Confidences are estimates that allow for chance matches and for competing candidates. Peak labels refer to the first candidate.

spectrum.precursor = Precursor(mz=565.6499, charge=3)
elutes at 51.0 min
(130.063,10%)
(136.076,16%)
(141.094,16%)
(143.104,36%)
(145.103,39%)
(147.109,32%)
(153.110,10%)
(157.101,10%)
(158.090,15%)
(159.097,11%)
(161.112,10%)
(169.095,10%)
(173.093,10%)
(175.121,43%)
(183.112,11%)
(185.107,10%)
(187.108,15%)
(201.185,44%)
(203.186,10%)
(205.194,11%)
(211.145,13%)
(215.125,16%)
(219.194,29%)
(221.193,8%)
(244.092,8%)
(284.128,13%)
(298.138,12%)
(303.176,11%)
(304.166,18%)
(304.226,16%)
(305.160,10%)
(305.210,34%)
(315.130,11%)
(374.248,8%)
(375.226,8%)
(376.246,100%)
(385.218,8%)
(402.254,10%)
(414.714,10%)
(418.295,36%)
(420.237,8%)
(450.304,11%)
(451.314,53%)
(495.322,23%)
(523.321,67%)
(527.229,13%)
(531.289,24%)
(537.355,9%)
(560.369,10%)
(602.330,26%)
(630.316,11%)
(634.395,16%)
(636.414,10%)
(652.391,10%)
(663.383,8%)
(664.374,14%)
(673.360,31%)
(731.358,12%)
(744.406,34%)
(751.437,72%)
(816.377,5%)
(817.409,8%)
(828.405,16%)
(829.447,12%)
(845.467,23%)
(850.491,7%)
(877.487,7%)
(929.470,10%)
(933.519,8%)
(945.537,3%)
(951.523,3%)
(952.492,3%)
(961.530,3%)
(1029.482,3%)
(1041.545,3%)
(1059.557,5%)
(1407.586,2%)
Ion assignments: 175.121: y1 +R; 402.254: y3 +NI; 531.289: y4 +E; 602.330: y5 +A; 673.360: y6 +A; 744.406: y7 +A; 845.467: y8 +T; 1059.557: y10 +DV; 376.246: b1 +(itraq8)-A; 523.321: b2 +F; 636.414: b3 +I; 751.437: b4 +D; 850.491: b5 +V; 158.090: y1-NH3; 385.218: y3-NH3; 828.405: y8-NH3; 414.714: y8-NH3 2+; 1041.545: y10-H2O; 933.519: b6-H2O; 495.322: a2; 315.130: AEN internal
Matches:
* (itraq8)-AFIDVTAAAENIR (confident)
Molecular formula: C68[13C]7H123N20[15N]O23; Error: -1.6 ppm; Intensity explained: 41%; Organism: Homo sapiens

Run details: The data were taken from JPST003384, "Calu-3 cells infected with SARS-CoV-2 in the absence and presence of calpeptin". The material is from Homo sapiens. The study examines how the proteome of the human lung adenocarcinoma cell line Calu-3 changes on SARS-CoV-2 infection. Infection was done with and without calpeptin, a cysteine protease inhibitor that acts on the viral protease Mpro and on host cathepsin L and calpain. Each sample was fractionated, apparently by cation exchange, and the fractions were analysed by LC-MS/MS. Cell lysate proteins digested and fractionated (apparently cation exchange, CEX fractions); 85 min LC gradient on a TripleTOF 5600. Sample details: strain: Calu-3; material: cells. The peptides result from digestion with trypsin. Acquired on TripleTOF 5600.